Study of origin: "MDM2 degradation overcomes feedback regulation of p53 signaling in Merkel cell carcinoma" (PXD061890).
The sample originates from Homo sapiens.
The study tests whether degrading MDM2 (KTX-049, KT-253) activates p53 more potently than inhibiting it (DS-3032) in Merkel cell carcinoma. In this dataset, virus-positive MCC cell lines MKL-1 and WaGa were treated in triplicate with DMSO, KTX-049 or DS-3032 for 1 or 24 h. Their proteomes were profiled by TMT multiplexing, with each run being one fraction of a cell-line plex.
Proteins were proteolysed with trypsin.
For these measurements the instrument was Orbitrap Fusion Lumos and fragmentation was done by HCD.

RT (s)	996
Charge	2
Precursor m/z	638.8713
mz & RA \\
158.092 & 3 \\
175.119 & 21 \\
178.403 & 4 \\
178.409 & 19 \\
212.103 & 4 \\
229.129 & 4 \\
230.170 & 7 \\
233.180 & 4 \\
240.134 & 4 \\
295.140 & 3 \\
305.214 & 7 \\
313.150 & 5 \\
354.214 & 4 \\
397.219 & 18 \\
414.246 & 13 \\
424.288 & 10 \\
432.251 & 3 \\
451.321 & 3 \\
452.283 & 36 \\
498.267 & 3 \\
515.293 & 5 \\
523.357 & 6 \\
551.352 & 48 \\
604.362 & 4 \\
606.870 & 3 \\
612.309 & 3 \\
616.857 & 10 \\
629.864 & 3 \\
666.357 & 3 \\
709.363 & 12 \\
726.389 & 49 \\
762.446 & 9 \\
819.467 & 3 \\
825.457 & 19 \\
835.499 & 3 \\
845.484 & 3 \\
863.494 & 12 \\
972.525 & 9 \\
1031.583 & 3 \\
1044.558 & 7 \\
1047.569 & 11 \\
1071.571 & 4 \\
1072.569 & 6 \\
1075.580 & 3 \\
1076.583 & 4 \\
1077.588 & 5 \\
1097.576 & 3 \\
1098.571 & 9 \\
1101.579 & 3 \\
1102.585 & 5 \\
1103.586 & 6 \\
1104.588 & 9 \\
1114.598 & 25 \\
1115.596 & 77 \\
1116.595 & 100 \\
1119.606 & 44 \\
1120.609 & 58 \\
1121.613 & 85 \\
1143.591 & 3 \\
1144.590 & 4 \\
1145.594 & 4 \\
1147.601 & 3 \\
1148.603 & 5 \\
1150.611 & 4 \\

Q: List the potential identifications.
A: [+304.2071]-FVPNTPAAR
Confidence in the match: 99%

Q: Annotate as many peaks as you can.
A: 158.092 [y1-NH3] | 175.119 [y1] | 229.129 [y2-NH3] | 240.134 [internal PAA] | 295.140 [internal PNT-H2O] | 305.214 [cleaved tag] | 313.150 [internal PNT] | 397.219 [y4-NH3] | 414.246 [y4] | 424.288 [a1] | 452.283 [b1] | 498.267 [y5-NH3] | 515.293 [y5] | 523.357 [a2] | 551.352 [b2] | 612.309 [y6-NH3] | 629.864 [prec-H2O++] | 709.363 [y7-NH3] | 726.389 [y7] | 762.446 [b4] | 825.457 [y8] | 835.499 [a5] | 845.484 [b5-H2O] | 863.494 [b5] | 1031.583 [b7]

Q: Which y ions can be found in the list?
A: y1, y4, y5, y7 and y8.

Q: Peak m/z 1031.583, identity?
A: At m/z 1031.583: b7, corresponding to the first 7 residues (FVPNTPA), charge 1+.

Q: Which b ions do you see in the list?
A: b1, b2, b4, b5 and b7.